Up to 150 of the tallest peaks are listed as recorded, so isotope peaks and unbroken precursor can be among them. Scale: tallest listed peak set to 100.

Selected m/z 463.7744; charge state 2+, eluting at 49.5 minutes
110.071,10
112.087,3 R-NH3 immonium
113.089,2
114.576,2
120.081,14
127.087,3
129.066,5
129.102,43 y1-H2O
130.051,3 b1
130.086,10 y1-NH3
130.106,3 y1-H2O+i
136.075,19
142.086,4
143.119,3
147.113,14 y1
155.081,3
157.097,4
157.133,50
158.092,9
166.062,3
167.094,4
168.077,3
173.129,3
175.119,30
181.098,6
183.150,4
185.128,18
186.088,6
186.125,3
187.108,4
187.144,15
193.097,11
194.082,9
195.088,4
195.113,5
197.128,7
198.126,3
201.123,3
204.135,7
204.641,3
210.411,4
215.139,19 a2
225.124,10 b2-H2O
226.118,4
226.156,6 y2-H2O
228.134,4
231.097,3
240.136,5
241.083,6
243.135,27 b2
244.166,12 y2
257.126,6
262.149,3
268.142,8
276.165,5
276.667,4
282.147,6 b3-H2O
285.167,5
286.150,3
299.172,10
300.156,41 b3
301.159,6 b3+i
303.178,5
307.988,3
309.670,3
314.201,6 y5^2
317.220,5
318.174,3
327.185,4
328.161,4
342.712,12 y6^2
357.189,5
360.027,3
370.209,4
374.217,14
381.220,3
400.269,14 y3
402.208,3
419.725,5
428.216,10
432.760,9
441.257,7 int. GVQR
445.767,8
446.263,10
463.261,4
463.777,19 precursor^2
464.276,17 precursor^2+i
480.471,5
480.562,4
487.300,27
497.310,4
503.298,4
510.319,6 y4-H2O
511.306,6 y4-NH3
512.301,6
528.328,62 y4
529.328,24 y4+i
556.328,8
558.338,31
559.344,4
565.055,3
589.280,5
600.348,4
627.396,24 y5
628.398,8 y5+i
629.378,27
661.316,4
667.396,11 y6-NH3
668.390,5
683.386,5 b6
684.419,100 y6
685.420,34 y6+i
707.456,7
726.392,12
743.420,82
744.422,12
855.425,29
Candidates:
1. (+27.99)-TLGVQRPK, fairly confident
2. T(+27.99)LGVQRPK, doubtful
Chemical formula: C40H71N13O12
Theoretical neutral mass: 925.5345 Da
Error: -0.3 ppm
Explained intensity: 43%
Cleavages seen: 7 of 7
From protein: Myb-binding protein 1A (MYBBP1A, Q9BQG0)
Protein positions: 1141-1148
Observed mass: 925.534 Da
Order taken from the database: none

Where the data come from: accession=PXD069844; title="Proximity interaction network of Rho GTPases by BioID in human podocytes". Species sampled: Homo sapiens. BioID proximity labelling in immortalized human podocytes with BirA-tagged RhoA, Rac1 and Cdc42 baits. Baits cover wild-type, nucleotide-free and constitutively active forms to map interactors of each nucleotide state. Sample details: material: immortalized podocytes, streptavidin pulldown; treatment: BioID bait Cdc42; genotype: wild type. Protease for the digest: trypsin. The mass spectrometer was Orbitrap Fusion.